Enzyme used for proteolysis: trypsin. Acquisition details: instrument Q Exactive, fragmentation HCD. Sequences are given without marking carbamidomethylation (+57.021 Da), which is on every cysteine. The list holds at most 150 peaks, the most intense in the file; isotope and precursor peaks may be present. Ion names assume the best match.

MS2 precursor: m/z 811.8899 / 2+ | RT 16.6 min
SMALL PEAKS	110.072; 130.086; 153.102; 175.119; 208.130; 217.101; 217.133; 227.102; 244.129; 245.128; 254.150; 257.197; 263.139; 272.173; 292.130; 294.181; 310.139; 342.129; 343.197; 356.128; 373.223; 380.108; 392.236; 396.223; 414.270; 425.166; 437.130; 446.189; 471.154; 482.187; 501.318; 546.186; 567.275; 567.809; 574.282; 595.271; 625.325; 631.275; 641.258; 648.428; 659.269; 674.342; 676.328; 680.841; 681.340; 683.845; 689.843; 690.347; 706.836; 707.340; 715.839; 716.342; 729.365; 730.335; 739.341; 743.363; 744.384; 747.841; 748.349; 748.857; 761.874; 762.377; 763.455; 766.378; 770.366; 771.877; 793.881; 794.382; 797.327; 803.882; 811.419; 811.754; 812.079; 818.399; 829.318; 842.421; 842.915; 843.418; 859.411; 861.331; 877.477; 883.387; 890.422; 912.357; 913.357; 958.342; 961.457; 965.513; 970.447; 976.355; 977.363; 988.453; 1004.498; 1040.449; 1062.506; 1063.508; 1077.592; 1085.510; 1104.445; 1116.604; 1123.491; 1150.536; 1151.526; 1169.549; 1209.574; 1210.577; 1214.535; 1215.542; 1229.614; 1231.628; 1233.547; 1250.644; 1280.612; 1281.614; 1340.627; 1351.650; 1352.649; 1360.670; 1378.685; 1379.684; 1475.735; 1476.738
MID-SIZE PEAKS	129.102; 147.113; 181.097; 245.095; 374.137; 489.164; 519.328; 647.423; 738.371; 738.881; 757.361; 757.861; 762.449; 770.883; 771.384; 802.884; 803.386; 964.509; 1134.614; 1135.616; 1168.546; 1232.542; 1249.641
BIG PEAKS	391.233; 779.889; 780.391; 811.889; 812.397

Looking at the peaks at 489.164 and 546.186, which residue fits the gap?
They sit 57.022 apart, and that matches glycine (G) (residue mass 57.021).

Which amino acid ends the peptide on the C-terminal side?
Lysine, symbol K.

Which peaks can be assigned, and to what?
147.113  y1
294.181  y2
391.233  y3
519.328  y4
647.423  y5
762.449  y6
877.477  y7
964.509  y8
1077.592  y9
1134.614  y10
567.809  y10++
1249.641  y11
625.325  y11++
1378.685  y12
689.843  y12++
1475.735  y13
738.371  y13++
245.095  b2
374.137  b3
489.164  b4
546.186  b5
659.269  b6
861.331  b8
976.355  b9
1104.445  b10
1232.542  b11
129.102  y1-H2O
130.086  y1-NH3
373.223  y3-H2O
501.318  y4-H2O
1116.604  y10-H2O
1231.628  y11-H2O
1360.670  y12-H2O
680.841  y12-H2O++
729.365  y13-H2O++
181.097  b2-CH4SO
310.139  b3-CH4SO
356.128  b3-H2O
425.166  b4-CH4SO
471.154  b4-H2O
482.187  b5-CH4SO
595.271  b6-CH4SO
641.258  b6-H2O
797.327  b8-CH4SO
912.357  b9-CH4SO
958.342  b9-H2O
1040.449  b10-CH4SO
1168.546  b11-CH4SO
1214.535  b11-H2O
217.101  a2
631.275  a6
779.889  parent-CH4SO++
802.884  parent-H2O++
811.889  parent++
217.133  int(PF-CO)
227.102  int(PE)
244.129  int(DK)
245.128  int(PF)
257.197  int(KK)
342.129  int(PED)
446.189  int(SDDK)
392.236  y3 iso1
648.428  y5 iso1
681.340  y12-H2O++ iso1
690.347  y12++ iso1
763.455  y6 iso1
780.391  parent-CH4SO++ iso1
803.386  parent-H2O++ iso1
803.882  parent-H2O++ iso2
812.397  parent++ iso1
913.357  b9-CH4SO iso1
965.513  y8 iso1
977.363  b9 iso1
1135.616  y10 iso1
1169.549  b11-CH4SO iso1
1215.542  b11-H2O iso1
1233.547  b11 iso1
1250.644  y11 iso1
1379.684  y12 iso1
1476.738  y13 iso1

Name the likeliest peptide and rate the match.
M(ox)PEDGLSDDKKPFK
Certainty: 99%